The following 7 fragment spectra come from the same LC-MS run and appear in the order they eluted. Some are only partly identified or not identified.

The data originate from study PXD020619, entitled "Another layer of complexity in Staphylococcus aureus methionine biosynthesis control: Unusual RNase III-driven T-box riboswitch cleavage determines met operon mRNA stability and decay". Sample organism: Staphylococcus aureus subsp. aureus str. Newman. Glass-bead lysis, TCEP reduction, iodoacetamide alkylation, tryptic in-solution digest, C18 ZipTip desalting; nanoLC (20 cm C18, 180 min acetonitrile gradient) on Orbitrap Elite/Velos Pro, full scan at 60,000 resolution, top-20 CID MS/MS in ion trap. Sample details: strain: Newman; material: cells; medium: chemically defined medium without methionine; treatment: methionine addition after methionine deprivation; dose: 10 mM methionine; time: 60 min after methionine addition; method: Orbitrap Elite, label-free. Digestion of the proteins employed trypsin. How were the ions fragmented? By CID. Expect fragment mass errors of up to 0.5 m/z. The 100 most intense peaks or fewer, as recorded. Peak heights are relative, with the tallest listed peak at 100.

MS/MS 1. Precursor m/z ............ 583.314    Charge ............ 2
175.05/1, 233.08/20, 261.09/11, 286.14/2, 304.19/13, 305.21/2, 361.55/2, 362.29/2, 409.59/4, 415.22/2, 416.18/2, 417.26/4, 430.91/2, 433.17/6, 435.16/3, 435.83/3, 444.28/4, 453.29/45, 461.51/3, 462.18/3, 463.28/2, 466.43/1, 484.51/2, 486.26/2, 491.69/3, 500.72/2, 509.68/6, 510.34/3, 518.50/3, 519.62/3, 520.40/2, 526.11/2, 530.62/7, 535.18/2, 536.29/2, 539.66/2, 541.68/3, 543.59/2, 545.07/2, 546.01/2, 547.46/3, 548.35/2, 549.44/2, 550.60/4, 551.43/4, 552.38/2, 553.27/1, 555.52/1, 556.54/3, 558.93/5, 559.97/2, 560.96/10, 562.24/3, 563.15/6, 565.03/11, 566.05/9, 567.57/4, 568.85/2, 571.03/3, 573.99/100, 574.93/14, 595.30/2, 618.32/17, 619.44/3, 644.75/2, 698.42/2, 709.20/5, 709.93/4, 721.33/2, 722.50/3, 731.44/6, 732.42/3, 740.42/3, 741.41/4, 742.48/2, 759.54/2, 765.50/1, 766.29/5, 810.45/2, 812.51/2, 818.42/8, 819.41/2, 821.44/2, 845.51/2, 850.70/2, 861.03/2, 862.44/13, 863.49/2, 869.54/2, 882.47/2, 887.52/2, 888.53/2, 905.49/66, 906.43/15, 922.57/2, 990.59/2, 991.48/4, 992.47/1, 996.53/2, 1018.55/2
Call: FISSIK(cam)EER - fair
What each peak is: 304.19 = y2, 433.17 = y3, 618.32 = y4, 731.44 = y5, 818.42 = y6, 905.49 = y7, 453.29 = y7^2, 1018.55 = y8, 261.09 = b2, 435.16 = b4, 862.44 = b7, 991.48 = b8, 415.22 = y3-18, 887.52 = y7-18, 417.26 = b4-18, 233.08 = a2, 573.99 = p-18^2, 619.44 = y4 13C, 732.42 = y5 13C, 819.41 = y6 13C, 863.49 = b7 13C, 906.43 = y7 13C, 992.47 = b8 13C

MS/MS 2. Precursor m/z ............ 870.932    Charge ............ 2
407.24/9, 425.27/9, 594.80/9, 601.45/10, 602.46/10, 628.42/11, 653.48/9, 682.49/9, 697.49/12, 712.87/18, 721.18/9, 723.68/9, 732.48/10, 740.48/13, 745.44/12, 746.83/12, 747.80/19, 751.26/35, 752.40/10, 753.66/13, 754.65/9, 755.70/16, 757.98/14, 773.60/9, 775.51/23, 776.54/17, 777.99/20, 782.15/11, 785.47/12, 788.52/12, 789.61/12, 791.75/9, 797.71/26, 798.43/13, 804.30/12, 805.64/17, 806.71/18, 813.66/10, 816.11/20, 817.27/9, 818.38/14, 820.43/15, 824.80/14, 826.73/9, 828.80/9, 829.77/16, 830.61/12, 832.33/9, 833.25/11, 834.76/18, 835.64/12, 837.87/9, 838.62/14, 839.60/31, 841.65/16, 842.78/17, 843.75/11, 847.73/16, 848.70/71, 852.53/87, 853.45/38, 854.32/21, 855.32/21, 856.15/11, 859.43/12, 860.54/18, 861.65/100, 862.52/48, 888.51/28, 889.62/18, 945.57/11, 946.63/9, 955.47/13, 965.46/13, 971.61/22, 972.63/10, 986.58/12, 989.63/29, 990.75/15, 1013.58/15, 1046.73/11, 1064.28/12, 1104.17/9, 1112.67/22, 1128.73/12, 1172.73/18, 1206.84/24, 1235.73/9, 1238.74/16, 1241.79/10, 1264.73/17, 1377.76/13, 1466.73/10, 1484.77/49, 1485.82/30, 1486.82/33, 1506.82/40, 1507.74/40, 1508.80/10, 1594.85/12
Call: VRPGAFFLTGC(cam)GNESK at M+1 - firm
Backbone bonds with an ion: 9 of 15
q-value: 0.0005
What each peak is: 751.26 = y7, 852.53 = y8, 965.46 = y9, 1112.67 = y10, 1484.77 = y14, 628.42 = b6, 775.51 = b7, 888.51 = b8, 989.63 = b9, 1046.73 = b10, 1206.84 = b11, 1377.76 = b13, 1506.82 = b14, 971.61 = b9-18, 861.65 = p-18^2, 752.40 = y7 13C, 853.45 = y8 13C, 889.62 = b8 13C, 990.75 = b9 13C, 1485.82 = y14 13C, 1507.74 = b14 13C

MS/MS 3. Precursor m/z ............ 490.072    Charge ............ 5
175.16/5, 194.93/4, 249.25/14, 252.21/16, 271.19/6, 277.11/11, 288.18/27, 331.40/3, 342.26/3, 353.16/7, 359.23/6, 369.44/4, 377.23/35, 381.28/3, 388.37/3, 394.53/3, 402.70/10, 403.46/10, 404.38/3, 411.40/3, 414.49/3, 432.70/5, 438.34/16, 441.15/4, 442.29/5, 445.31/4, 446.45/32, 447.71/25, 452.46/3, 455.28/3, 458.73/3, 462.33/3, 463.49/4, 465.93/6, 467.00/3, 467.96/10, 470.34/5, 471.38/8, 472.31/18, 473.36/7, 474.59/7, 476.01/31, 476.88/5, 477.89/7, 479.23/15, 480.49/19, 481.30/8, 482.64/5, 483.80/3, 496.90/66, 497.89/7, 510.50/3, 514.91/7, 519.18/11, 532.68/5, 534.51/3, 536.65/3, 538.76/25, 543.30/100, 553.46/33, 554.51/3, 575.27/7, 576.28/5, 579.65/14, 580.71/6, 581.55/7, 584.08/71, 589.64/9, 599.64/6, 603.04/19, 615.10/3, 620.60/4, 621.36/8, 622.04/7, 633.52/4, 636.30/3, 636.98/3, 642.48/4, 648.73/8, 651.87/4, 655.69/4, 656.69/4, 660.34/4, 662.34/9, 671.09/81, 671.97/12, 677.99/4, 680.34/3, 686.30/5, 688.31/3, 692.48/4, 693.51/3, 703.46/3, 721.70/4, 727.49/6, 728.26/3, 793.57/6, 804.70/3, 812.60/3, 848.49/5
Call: IYILFHKPTQVITSVSDDRGR at M+1 - firm
Backbone bonds with an ion: 6 of 20
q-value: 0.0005
What each peak is: 175.16 = y1, 446.45 = y8^2, 496.90 = y9^2, 553.46 = y10^2, 603.04 = y11^2, 277.11 = b2, 671.09 = b11^2, 447.71 = b11^3, 519.18 = b13^3, 249.25 = a2, 252.21 = y4^2 or b4^2, 402.70 = y7^2 or y11^3, 648.73 = y17^3 or b17^3, 662.34 = b11-17^2 or b11-18^2

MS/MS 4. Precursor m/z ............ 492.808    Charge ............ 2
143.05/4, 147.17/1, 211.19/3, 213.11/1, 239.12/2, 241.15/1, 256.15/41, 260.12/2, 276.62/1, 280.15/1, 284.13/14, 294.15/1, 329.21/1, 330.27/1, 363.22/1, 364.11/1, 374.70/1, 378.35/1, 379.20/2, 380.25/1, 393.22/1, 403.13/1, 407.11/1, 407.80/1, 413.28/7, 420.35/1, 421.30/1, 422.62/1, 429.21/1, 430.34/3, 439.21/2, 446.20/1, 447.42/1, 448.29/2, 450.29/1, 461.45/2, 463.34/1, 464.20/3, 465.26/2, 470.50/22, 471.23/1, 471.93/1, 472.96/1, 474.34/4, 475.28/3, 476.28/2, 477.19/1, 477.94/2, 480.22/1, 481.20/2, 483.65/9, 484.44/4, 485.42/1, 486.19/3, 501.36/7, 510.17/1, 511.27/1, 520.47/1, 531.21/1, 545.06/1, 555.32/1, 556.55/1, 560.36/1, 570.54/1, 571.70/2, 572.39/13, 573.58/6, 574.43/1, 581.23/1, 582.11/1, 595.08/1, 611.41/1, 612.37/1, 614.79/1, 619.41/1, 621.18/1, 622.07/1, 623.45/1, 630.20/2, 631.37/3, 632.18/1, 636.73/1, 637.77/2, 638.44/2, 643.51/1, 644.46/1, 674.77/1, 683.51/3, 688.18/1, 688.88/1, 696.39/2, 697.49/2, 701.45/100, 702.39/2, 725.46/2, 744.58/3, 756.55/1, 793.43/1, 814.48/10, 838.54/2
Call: (cam)-LLEAAGLIK - good
Backbone bonds with an ion: 6 of 8
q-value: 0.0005
What each peak is: 430.34 = y4, 501.36 = y5, 572.39 = y6, 701.45 = y7, 814.48 = y8, 284.13 = b2, 838.54 = b8, 683.51 = y7-18, 143.05 = a1, 256.15 = a2, 483.65 = p-18^2, 573.58 = y6 13C, 702.39 = y7 13C

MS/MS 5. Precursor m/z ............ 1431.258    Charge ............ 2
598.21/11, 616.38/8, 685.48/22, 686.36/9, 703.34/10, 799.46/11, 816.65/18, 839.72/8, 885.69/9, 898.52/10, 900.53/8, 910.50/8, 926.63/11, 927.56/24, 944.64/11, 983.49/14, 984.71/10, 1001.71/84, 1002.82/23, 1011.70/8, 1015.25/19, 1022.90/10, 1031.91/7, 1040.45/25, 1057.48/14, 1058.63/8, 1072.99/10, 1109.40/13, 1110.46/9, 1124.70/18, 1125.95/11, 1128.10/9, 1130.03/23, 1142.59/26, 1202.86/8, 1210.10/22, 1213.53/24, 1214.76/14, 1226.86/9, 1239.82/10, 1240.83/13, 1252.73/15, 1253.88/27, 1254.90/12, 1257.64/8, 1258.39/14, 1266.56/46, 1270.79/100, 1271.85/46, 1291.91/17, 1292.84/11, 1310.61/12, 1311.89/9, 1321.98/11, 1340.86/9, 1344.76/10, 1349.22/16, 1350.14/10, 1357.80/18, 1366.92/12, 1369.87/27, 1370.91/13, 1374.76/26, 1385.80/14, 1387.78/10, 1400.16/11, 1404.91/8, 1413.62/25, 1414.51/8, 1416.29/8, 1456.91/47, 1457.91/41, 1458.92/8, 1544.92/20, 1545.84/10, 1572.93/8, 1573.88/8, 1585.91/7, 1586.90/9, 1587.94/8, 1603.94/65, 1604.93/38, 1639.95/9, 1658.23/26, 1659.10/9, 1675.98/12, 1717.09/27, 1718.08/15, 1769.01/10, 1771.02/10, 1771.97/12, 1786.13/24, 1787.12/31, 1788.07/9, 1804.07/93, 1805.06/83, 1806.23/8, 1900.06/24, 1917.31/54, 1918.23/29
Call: ISELC(cam)NVQISIFSVGPDREQTNLLK at M+1 - fair; else ISELC(cam)NVQISIFSVGPDREQTN(deam)LLK - speculative
The extra dalton could be deamidation or an isotope peak.
What each peak is (first sequence): 1001.71 = y8, 1270.79 = y11, 1369.87 = y12, 685.48 = y12^2, 1456.91 = y13, 1603.94 = y14, 1717.09 = y15, 1804.07 = y16, 1917.31 = y17, 1266.56 = y22^2, 816.65 = b7, 944.64 = b8, 1257.64 = b11, 1404.91 = b12, 1252.73 = y11-18, 1585.91 = y14-18, 1586.90 = y14-17, 799.46 = b7-17, 926.63 = b8-18, 927.56 = b8-17, 1239.82 = b11-18, 1240.83 = b11-17, 1387.78 = b12-17, 1572.93 = b14-18, 1002.82 = y8 13C, 1271.85 = y11 13C, 1370.91 = y12 13C, 1457.91 = y13 13C, 1587.94 = y14-17 13C, 1604.93 = y14 13C, 1718.08 = y15 13C, 1805.06 = y16 13C, 1918.23 = y17 13C

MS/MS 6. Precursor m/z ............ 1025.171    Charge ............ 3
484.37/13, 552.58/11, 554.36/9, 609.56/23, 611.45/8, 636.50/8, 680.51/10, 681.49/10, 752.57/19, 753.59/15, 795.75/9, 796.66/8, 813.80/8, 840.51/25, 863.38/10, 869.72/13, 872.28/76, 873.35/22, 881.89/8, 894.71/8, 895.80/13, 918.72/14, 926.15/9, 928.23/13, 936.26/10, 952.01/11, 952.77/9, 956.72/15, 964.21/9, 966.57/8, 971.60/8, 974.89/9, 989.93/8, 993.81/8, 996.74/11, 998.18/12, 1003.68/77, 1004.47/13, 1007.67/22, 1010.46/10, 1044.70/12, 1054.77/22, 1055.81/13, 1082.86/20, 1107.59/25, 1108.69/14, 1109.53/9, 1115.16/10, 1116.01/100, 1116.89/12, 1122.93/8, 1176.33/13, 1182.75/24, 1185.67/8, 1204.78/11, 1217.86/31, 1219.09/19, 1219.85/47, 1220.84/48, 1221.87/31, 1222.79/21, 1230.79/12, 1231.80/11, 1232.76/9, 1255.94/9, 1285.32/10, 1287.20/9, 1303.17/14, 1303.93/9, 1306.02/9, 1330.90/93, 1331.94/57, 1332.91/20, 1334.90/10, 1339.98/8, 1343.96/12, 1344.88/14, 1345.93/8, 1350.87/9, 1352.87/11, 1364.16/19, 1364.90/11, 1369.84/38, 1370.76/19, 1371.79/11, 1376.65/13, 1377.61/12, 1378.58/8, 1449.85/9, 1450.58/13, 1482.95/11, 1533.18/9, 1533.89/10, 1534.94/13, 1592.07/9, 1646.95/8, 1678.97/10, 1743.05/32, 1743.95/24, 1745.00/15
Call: LQERPTTLDYIPYIFDSFM(ox)ELHGDR at M+1 - fair
What each peak is: 484.37 = y4, 1107.59 = y9, 1369.84 = y11, 1482.95 = y12, 1743.05 = y14, 872.28 = y14^2, 1010.46 = y16^2, 1054.77 = b9, 1217.86 = b10, 609.56 = b10^2, 1330.90 = b11, 926.15 = b15^2, 1364.16 = b22^2, 1449.85 = b24^2, 1003.68 = y8-17, 974.89 = b16-18^2, 1055.81 = b9 13C, 1108.69 = y9 13C, 1331.94 = b11 13C, 1370.76 = y11 13C, 1743.95 = y14 13C

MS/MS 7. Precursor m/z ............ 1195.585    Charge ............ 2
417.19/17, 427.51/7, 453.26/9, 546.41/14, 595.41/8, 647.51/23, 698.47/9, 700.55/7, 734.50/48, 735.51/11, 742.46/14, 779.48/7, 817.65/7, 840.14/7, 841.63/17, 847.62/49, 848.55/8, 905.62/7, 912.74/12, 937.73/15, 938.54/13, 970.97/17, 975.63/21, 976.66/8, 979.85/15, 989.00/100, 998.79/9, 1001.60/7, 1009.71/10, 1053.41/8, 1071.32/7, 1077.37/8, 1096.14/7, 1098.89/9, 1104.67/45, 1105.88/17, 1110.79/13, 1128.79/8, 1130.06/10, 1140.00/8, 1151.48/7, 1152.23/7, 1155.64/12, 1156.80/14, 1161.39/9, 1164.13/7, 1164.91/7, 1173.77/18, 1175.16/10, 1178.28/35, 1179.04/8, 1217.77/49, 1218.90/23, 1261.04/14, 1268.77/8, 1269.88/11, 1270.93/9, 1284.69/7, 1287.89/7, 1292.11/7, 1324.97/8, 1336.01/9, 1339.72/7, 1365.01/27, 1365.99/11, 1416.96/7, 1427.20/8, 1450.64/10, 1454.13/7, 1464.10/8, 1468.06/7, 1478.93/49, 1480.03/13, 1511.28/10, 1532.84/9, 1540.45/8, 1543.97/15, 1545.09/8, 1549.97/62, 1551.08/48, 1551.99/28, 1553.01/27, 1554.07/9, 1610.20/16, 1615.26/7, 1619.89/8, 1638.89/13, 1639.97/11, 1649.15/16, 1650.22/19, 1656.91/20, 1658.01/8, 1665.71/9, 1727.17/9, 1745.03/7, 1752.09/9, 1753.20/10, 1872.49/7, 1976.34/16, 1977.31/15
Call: N(deam)GLEPTEVANFLEQLSTEIER - tentative
What each peak is: 546.41 = y4, 647.51 = y5, 734.50 = y6, 847.62 = y7, 975.63 = y8, 1104.67 = y9, 1217.77 = y10, 1365.01 = y11, 1478.93 = y12, 1549.97 = y13, 1649.15 = y14, 1053.41 = y18^2, 742.46 = b7, 841.63 = b8, 912.74 = b9, 1173.77 = b11, 1543.97 = b14, 1656.91 = b15, 595.41 = b6-18, 1009.71 = b10-17, 1155.64 = b11-18, 1268.77 = b12-18, 1638.89 = b15-18, 735.51 = y6 13C, 848.55 = y7 13C, 976.66 = y8 13C, 1218.90 = y10 13C, 1365.99 = y11 13C, 1480.03 = y12 13C, 1545.09 = b14 13C, 1551.08 = y13 13C, 1650.22 = y14 13C, 1658.01 = b15 13C